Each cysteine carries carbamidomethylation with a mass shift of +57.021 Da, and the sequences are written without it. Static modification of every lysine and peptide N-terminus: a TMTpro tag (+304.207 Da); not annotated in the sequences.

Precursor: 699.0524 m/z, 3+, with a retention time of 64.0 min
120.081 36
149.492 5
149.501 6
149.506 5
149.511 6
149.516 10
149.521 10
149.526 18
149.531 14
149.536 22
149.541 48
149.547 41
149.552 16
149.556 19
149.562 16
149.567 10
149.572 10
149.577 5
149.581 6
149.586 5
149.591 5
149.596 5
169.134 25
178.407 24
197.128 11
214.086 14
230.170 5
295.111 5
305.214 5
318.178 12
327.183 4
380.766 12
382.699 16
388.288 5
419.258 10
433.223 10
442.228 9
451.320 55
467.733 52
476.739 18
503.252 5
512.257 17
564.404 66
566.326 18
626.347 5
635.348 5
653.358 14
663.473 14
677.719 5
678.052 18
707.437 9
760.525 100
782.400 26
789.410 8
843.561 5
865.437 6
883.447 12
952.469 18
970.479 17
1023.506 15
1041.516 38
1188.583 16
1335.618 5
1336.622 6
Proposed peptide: NFSETSAFM[Oxidation]PVLK (99%)
Molecular formula: C83[13C]14H153N17[15N]4O27S; Matched intensity: 51%; Backbone bonds with an ion: 12 of 12; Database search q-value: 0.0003; Protein match: Protein transport protein Sec31A (SEC31A, O94979); Organism: Homo sapiens; Order not fixed by the main ion series: none
Peak annotations: 120.081 immonium F, 169.134 internal PV-CO, 197.128 internal PV, 295.111 internal FM[Oxidation], 305.214 cleaved tag, 380.766 y4 2+, 419.258 b1, 451.320 y1, 564.404 y2, 566.326 b2, 635.348 b3-H2O, 653.358 b3, 663.473 y3, 677.719 p-CH4SO 3+, 760.525 y4, 782.400 b4, 843.561 y5-CH4SO, 865.437 b5-H2O, 883.447 b5, 952.469 b6-H2O, 970.479 b6, 1023.506 b7-H2O, 1041.516 b7, 1188.583 b8, 1335.618 b9, 1336.622 b9 iso1

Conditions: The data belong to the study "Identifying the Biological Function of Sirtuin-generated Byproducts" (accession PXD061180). Origin (species): Homo sapiens. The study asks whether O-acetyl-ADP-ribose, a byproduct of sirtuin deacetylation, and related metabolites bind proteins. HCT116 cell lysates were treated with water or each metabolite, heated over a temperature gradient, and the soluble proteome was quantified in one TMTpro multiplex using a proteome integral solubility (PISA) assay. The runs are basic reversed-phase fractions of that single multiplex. Experimental condition: strain: HCT116; material: cell lysate; extract: soluble fraction after 48-58 °C heat gradient; multiplexed treatments: water control, O-acetyl-ADP-ribose, ADP-ribose, nicotinamide, NAD, AMP (1 mM each). Proteolytic enzyme: trypsin. Measured on Orbitrap Fusion Lumos (HCD).